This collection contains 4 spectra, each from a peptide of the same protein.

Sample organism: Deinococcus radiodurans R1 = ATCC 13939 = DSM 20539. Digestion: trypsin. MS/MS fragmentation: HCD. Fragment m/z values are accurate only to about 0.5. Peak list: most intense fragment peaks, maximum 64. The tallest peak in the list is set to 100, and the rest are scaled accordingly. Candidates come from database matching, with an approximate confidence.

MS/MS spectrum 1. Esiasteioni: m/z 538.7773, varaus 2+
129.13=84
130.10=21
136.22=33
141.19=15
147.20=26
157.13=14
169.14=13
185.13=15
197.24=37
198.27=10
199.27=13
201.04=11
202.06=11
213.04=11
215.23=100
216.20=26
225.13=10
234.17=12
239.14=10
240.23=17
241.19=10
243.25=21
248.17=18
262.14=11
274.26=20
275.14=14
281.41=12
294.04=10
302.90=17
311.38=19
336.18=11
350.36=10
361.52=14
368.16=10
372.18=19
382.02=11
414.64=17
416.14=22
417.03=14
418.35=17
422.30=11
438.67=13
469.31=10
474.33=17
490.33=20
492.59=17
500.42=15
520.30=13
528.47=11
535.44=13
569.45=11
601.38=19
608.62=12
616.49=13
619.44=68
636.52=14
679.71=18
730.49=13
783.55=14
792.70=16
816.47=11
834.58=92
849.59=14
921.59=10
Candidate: EISQEEITK
Chance of being right: 0.99
What each peak is:
| m/z | ion |
|---|---|
| 129.13 | y1-H2O+ |
| 147.20 | y1+ |
| 215.23 | a2+ |
| 225.13 | b2-H2O+ |
| 243.25 | b2+ |
| 248.17 | y2+ |
| 474.33 | y8++ |
| 490.33 | y4+ |
| 601.38 | y5-H2O+ |
| 619.44 | y5+ |
| 730.49 | y6-NH3+ |
| 816.47 | y7-H2O+ |
| 834.58 | y7+ |

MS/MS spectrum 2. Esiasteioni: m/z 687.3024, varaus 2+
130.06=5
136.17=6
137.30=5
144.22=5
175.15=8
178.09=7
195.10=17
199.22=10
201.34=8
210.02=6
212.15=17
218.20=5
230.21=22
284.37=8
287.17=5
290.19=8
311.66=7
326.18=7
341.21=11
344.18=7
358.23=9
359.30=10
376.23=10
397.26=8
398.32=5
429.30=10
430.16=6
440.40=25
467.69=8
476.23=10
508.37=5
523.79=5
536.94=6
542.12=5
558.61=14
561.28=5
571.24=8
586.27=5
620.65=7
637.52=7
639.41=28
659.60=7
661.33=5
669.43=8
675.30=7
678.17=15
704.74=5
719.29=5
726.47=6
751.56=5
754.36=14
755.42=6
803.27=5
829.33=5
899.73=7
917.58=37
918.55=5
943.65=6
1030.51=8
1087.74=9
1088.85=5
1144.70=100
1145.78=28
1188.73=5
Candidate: TQGGIYDYGEDR
Chance of being right: 0.99
What each peak is:
| m/z | ion |
|---|---|
| 136.17 | immonium Y |
| 175.15 | y1+ |
| 212.15 | b2-H2O+ |
| 230.21 | b2+ |
| 287.17 | b3+ |
| 290.19 | y2+ |
| 326.18 | b4-H2O+ |
| 344.18 | b4+ |
| 429.30 | a5+ |
| 440.40 | b5-NH3+ |
| 476.23 | y4+ |
| 639.41 | y5+ |
| 678.17 | prec-H2O++ |
| 754.36 | y6+ |
| 755.42 | y6+ M+1 |
| 917.58 | y7+ |
| 918.55 | y7+ M+1 |
| 1030.51 | y8+ |
| 1087.74 | y9+ |
| 1088.85 | y9+ M+1 |
| 1144.70 | y10+ |
| 1145.78 | y10+ M+1 |

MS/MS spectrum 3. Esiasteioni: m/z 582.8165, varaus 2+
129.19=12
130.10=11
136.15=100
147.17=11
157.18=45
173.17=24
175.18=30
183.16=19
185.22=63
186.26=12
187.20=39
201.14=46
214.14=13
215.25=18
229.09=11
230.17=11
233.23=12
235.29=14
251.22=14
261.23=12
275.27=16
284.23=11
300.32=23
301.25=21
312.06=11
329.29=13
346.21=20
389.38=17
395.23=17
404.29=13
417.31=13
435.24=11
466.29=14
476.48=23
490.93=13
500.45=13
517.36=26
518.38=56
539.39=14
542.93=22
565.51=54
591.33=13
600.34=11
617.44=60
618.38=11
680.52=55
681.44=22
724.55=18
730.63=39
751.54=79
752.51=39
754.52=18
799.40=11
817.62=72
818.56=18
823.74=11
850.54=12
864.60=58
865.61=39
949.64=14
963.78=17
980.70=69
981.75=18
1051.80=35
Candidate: LAYSLVNEGAK
Chance of being right: 0.99
What each peak is:
| m/z | ion |
|---|---|
| 136.15 | immonium Y |
| 147.17 | y1+ |
| 157.18 | a2+ |
| 185.22 | b2+ |
| 275.27 | y3+ |
| 404.29 | y4+ |
| 417.31 | b4-H2O+ |
| 435.24 | b4+ |
| 490.93 | y9++ |
| 500.45 | y5-H2O+ |
| 518.38 | y5+ |
| 617.44 | y6+ |
| 618.38 | y6+ M+1 |
| 730.63 | y7+ |
| 817.62 | y8+ |
| 818.56 | y8+ M+1 |
| 980.70 | y9+ |
| 981.75 | y9+ M+1 |
| 1051.80 | y10+ |

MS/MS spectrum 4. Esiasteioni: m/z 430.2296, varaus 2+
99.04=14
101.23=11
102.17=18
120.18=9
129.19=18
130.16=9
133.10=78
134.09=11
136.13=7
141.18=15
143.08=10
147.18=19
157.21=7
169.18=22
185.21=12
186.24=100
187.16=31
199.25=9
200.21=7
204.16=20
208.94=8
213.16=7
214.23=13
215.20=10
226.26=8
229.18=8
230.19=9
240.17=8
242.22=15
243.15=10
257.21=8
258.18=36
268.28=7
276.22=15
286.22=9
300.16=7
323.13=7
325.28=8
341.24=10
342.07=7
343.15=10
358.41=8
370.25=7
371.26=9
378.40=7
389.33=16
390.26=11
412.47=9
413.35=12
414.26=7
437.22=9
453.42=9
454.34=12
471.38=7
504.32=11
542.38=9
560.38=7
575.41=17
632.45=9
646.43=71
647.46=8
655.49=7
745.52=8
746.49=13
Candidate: NVAADLEK
Chance of being right: 0.99
What each peak is:
| m/z | ion |
|---|---|
| 129.19 | y1-H2O+ |
| 147.18 | y1+ |
| 186.24 | a2+ |
| 214.23 | b2+ |
| 257.21 | a3+ |
| 258.18 | y2-H2O+ |
| 268.28 | b3-NH3+ |
| 276.22 | y2+ |
| 389.33 | y3+ |
| 454.34 | b5-NH3+ |
| 471.38 | b5+ |
| 504.32 | y4+ |
| 575.41 | y5+ |
| 646.43 | y6+ |
| 647.46 | y6+ M+1 |
| 745.52 | y7+ |

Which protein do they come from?
Enoyl-CoA hydratase/3,2-trans-enoyl-CoA isomerase/3-hydroxyacyl-CoA dehydrogenase (DR_1487, Q9RUA4).

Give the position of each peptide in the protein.
TQGGIYDYGEDR (575-586), EISQEEITK (611-619), LAYSLVNEGAK (621-631), NVAADLEK (672-679).

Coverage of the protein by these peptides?
40 of its 708 residues (6%).